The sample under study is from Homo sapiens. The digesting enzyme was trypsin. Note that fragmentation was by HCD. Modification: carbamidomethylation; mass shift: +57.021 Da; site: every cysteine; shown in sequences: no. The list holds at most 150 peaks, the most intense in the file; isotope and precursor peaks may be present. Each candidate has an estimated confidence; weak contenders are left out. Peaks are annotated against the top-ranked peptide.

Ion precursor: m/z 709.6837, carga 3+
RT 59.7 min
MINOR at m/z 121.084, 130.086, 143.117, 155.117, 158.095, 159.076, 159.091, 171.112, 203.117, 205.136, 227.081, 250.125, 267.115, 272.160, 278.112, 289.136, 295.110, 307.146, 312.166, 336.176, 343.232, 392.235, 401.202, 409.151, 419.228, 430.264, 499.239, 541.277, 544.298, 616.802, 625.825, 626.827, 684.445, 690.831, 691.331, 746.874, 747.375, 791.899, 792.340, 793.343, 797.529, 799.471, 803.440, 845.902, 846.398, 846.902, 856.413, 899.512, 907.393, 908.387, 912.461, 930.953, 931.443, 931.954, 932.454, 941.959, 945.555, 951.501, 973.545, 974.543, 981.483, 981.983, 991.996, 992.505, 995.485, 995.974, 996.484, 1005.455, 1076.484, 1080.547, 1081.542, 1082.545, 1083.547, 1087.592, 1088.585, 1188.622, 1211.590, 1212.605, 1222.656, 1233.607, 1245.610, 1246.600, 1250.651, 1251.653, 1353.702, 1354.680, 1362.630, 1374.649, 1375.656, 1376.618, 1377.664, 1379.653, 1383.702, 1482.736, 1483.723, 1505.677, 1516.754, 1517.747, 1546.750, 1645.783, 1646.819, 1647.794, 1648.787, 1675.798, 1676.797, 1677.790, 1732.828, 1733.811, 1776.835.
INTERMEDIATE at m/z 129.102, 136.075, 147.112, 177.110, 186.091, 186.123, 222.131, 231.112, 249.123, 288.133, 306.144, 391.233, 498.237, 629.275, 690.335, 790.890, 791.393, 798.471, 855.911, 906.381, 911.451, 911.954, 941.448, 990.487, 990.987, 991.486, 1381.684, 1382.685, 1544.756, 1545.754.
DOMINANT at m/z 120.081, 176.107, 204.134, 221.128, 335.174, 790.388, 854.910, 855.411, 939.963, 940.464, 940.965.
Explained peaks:
| m/z | ion |
|---|---|
| 147.112 | y1+ |
| 204.134 | y2+ |
| 335.174 | y3+ |
| 498.237 | y4+ |
| 629.275 | y5+ |
| 792.340 | y6+ |
| 906.381 | y7+ |
| 1005.455 | y8+ |
| 1076.484 | y9+ |
| 616.802 | y10++ |
| 1379.653 | y11+ |
| 690.335 | y11++ |
| 746.874 | y12++ |
| 790.388 | y13++ |
| 854.910 | y14++ |
| 911.451 | y15++ |
| 939.963 | y16++ |
| 990.487 | y17++ |
| 249.123 | b2+ |
| 306.144 | b3+ |
| 419.228 | b4+ |
| 129.102 | y1-H2O+ |
| 130.086 | y1-NH3+ |
| 186.123 | y2-H2O+ |
| 1362.630 | y11-NH3+ |
| 845.902 | y14-H2O++ |
| 846.398 | y14-NH3++ |
| 930.953 | y16-H2O++ |
| 931.443 | y16-NH3++ |
| 981.483 | y17-H2O++ |
| 231.112 | b2-H2O+ |
| 288.133 | b3-H2O+ |
| 221.128 | a2+ |
| 391.233 | a4+ |
| 143.117 | GL-CO internal |
| 159.076 | TG internal |
| 171.112 | GL internal |
| 267.115 | YM-CO internal |
| 272.160 | TGL internal |
| 278.112 | NY internal |
| 295.110 | YM internal |
| 401.202 | TGLE internal |
| 409.151 | NYM internal |
| 120.081 | Imm-F |
| 136.075 | Imm-Y |
| 121.084 | Imm-F isotope |
| 205.136 | y2+ isotope |
| 222.131 | a2+ isotope |
| 250.125 | b2+ isotope |
| 289.136 | b3-H2O+ isotope |
| 307.146 | b3+ isotope |
| 336.176 | y3+ isotope |
| 392.235 | a4+ isotope |
| 499.239 | y4+ isotope |
| 690.831 | y11++ isotope |
| 691.331 | y11++ 2nd isotope |
| 747.375 | y12++ isotope |
| 790.890 | y13++ isotope |
| 791.393 | y13++ 2nd isotope |
| 791.899 | y13++ 3rd isotope |
| 793.343 | y6+ isotope |
| 846.902 | y14-NH3++ isotope |
| 855.411 | y14++ isotope |
| 855.911 | y14++ 2nd isotope |
| 856.413 | y14++ 3rd isotope |
| 911.954 | y15++ isotope |
| 912.461 | y15++ 2nd isotope |
| 940.464 | y16++ isotope |
| 940.965 | y16++ 2nd isotope |
| 981.983 | y17-H2O++ isotope |
| 990.987 | y17++ isotope |
| 991.486 | y17++ 2nd isotope |
| 991.996 | y17++ 3rd isotope |
Shortlist: {"FTGLESIFRAVNYMYMGK": 0.99}
Chemical formula: C98H147N23O26S2 | Calculated monoisotopic mass: 2126.0329 Da | Precursor mass error: -1.7 ppm | Intensity explained: 74% | Taxon: Homo sapiens